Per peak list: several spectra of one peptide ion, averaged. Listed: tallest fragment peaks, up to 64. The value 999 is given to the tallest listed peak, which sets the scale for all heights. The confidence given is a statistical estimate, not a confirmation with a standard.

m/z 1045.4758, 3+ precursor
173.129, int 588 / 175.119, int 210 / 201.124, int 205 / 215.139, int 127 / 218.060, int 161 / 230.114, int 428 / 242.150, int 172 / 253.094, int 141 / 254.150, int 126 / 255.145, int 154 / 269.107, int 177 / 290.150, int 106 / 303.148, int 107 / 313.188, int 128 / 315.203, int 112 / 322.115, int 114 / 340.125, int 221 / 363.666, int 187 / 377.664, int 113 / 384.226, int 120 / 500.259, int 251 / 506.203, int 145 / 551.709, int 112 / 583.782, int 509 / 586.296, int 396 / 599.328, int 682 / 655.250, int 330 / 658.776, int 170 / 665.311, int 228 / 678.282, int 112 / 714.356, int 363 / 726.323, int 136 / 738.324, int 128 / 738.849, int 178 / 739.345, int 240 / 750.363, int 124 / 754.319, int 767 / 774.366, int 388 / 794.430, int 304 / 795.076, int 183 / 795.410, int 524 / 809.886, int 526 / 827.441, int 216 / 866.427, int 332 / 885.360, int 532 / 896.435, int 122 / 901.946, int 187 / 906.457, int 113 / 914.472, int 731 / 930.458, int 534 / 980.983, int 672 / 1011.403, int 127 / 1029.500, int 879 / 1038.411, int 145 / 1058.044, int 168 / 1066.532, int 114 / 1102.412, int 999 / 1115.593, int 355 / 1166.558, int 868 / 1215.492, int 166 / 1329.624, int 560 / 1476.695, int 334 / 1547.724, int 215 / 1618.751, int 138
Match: DSHPM[Oxidation]AVM[Oxidation]CGITGALAAFYHDSLDVNNPR
P(correct): 98%
Chemical formula: C133H204N38O44S3
Theoretical neutral mass: 3133.4056 Da
Intensity explained: 68%
Bonds covered: 19 of 28
Protein match: Citrate synthase (gltA, P0ABH7)
Protein positions: 128-156
Organism: Escherichia coli
Stretches of unproven order: D1-H3, P4-A6, M8-I11, N26-P28
Matched peaks: 1029.500 y9; 1166.558 y10; 754.319 b7; 914.472 y8; 599.328 y5; 980.983 y18²⁺; 173.129 int(SL-CO); 1329.624 y11; 930.458 y17²⁺; 809.886 y14²⁺; 583.782 y10²⁺; 230.114 int(TGA); 774.366 y13²⁺; 714.356 y6; 1476.695 y12; 866.427 y15²⁺; 655.250 b6; 500.259 y4; 739.345 y12²⁺ M+1; 665.311 y11²⁺; 340.125 b3; 827.441 y7; 1547.724 y13; 175.119 y1; 201.124 int(SL); 901.946 y16²⁺; 738.849 y12²⁺; 242.150 int(GAL); 255.145 y2-NH3; 253.094 int(HD); 1618.751 y14; 726.323 a7; 313.188 int(GALA); 215.139 int(IT); 322.115 b3-H2O; 377.664 b7²⁺; 290.150 int(AAF)

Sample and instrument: Sample from Escherichia coli. Fragmentation: HCD.